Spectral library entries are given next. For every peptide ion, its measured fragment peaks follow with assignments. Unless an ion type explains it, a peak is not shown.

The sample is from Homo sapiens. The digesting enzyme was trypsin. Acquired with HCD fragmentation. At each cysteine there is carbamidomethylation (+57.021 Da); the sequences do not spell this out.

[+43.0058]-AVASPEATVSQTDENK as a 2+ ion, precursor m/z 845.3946
(186.125,0.053) <a2>
(199.109,0.038) <int. PE-CO>
(201.123,0.024) <int. TV>
(214.118,0.484) <b2>
(227.103,0.067) <int. PE>
(258.146,0.064) <int. VAS>
(285.156,0.578) <b3>
(298.141,0.129) <int. PEA>
(372.187,0.242) <b4>
(505.226,0.050) <y4>
(606.277,0.042) <y5>
(659.811,0.358) <y12++>
(734.331,0.039) <y6>
(821.362,0.433) <y7>
(920.434,0.122) <y8>
(1021.493,0.174) <y9>
(1092.525,0.122) <y10>
(1221.577,0.127) <y11>
(1301.593,0.050) <y12-NH3>
(1318.609,1.000) <y12>
(1405.640,0.260) <y13>
Reliability: probable